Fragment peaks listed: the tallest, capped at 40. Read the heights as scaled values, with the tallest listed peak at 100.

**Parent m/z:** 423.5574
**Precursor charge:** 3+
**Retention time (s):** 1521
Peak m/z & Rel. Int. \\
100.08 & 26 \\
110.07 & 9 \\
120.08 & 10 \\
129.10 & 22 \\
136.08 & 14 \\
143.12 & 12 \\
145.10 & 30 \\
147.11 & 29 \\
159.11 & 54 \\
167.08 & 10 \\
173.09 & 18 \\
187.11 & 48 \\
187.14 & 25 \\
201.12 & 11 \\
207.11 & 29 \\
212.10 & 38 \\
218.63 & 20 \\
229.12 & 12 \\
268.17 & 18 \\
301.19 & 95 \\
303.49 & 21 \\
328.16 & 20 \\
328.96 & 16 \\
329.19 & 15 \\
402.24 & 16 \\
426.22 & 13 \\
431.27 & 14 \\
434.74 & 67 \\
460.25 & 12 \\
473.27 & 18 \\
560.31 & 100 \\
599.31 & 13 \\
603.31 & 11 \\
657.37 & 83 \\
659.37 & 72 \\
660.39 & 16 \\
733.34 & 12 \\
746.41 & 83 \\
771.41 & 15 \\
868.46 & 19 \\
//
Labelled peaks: y1 +K at 147.11, y3 +QR at 431.27, y5 +PE at 657.37, y5²⁺ at 329.19, y6 +N at 771.41, y7 +P at 868.46, y7²⁺ at 434.74, y10²⁺ +TID at 599.31, b2 +AT at 173.09, y1-H2O at 129.10, y7-NH3²⁺ at 426.22, b3-H2O at 268.17, a2 at 145.10
Assignment: ATIDPNPEQRK
Estimated confidence: very strong
Modifications: none
Molecular formula: C53H89N17O19
Precursor error: -1.3 ppm
Explained intensity: 31%
Source protein: GH01576p (msk, Q86NK4)
Residues: 12-22
Organism: Drosophila melanogaster
Order taken from the database: I3-D4, P7-E8, Q9-R10

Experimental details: Organism: Drosophila melanogaster. The study examines how synthetic foldamers that mimic double-stranded DNA affect the chromatin-bound proteome, with a focus on interference with the origin recognition complex. Drosophila cells were grown with 10 µM foldamer or without foldamer for 48 h, then separated into subcellular fractions for proteomic comparison. Sample details: material: cultured cells; medium: Schneider's Drosophila medium; time: 48 h. The digest was prepared with trypsin. Instrument = Q Exactive HF; fragmentation = HCD.